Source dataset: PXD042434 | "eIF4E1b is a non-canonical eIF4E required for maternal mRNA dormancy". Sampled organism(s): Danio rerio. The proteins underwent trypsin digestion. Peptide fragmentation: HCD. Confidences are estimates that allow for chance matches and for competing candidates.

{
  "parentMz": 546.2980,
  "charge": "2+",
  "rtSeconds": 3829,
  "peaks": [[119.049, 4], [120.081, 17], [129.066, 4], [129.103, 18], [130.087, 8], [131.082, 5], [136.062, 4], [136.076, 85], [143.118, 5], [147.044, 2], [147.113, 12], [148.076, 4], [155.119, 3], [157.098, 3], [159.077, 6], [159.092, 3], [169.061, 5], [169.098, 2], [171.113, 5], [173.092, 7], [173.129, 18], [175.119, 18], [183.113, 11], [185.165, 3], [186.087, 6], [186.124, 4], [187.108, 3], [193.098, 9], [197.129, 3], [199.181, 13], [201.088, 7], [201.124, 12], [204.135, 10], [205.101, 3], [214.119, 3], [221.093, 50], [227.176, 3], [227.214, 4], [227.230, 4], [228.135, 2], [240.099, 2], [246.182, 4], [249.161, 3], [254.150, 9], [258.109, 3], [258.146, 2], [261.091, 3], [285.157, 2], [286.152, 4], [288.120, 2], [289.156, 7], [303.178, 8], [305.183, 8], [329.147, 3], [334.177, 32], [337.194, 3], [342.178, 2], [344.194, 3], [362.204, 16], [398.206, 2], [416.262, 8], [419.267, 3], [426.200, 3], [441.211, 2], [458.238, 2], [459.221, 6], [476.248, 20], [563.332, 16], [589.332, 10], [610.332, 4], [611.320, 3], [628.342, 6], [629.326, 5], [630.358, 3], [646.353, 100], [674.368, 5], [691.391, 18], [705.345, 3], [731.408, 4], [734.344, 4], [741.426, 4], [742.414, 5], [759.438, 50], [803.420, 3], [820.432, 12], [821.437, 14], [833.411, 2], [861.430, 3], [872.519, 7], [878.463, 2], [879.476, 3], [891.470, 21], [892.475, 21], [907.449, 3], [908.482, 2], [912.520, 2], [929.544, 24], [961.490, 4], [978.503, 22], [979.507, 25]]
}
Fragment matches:
y1 +R 175.119
y2 +Q 303.178
y3 +I 416.262
y4 +F 563.332
y5 +Q 691.391
y6 +E 820.432
y7 +A 891.470
y8 +S 978.503
b2 +LS 201.124
y2-NH3 286.152
y5-NH3 674.368
b2-H2O 183.113
b3-H2O 254.150
a2 173.129
int. SAE 288.120
int. AEQ 329.147
immonium F 120.081
y7 isotope 892.475
y8 isotope 979.507
Proposed peptide: LSAEQFIQR
P(correct): 99%
Alternatives: -
PTMs: none; Formula: C48H78N14O15; Calculated monoisotopic mass: 1090.5771 Da; Error: +4.0 ppm; Organism: Danio rerio; Observed mass: 1090.581 Da